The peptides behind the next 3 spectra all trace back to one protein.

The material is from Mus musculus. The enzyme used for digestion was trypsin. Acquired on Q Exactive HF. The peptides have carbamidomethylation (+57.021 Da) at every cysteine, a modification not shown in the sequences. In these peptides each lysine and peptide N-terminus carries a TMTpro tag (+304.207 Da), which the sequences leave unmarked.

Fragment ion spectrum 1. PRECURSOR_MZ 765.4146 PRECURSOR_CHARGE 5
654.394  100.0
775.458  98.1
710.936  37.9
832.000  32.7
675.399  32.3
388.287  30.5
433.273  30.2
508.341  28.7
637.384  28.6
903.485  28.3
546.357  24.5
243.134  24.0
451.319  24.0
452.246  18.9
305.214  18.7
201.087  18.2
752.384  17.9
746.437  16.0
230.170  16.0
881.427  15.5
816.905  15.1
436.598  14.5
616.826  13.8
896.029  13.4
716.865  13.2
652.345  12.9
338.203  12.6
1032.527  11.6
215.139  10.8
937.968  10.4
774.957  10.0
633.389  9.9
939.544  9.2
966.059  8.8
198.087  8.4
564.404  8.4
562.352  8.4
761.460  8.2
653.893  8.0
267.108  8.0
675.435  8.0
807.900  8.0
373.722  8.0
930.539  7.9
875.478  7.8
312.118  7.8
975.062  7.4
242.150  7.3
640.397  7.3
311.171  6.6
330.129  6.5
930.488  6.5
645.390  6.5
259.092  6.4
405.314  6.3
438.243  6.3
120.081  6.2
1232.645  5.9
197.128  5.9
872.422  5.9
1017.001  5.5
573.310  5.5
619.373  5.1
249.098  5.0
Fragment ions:
mz,ion
451.319,y1+
508.341,y2+
637.384,y3+
903.485,y5+
452.246,y5++
1032.527,y6+
573.310,y7++
1232.645,y8+
616.826,y8++
652.345,y9++
716.865,y10++
752.384,y11++
816.905,y12++
881.427,y13++
937.968,y14++
1017.001,y16++
433.273,b1+
546.357,b2+
675.399,b3+
746.437,b4+
875.478,b5+
654.394,b6++
710.936,b7++
775.458,b8++
832.000,b9++
896.029,b10++
939.544,b11++
975.062,b12++
619.373,y3-H2O+
807.900,y12-H2O++
872.422,y13-H2O++
645.390,b6-H2O++
930.539,b11-H2O++
966.059,b12-H2O++
201.087,int. EA
215.139,int. LE-CO
242.150,int. LQ
243.134,int. LE
249.098,int. EH-H2O
259.092,int. EE
267.108,int. EH
312.118,int. EAE-H2O
330.129,int. EAE
562.352,int. EK
633.389,int. AEK
675.435,int. EKL
305.214,tag ion
Rank 1: QLEAEKLELQSALEEAEASLEHEEGK
Conf.: very high
Other contenders: none in contention

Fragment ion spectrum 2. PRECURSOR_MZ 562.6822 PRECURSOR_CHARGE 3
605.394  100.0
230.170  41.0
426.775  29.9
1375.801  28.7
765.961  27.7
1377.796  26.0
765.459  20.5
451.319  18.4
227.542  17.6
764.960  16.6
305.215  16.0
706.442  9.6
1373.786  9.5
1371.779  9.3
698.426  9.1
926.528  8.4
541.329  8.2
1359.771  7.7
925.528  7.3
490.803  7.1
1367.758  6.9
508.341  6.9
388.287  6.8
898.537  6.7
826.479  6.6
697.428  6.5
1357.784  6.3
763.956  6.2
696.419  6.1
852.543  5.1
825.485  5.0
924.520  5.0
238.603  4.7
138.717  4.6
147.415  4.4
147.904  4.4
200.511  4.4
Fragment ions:
mz,ion
451.319,y1+
508.341,y2+
605.394,y3+
706.442,y4+
852.543,b2+
426.775,b2++
490.803,b3++
541.329,b4++
305.215,tag ion
Rank 1: KDQTPGK
Conf.: very high
Other contenders: none in contention

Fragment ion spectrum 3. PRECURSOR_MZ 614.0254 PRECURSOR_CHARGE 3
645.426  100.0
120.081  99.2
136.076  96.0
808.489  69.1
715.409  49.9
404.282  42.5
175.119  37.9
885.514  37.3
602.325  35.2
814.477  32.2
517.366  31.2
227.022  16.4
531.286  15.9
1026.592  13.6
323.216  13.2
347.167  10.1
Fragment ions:
mz,ion
175.119,y1+
347.167,y3+
531.286,y5+
602.325,y6+
715.409,y7+
814.477,y8+
885.514,y9+
404.282,b1+
517.366,b2+
645.426,b3+
808.489,b4+
1026.592,b6+
120.081,immonium F
136.076,immonium Y
Rank 1: VIQYFAVIAAIGDR
Conf.: very high
Other contenders: none in contention

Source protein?
Myosin-7 (Myh7, Q91Z83).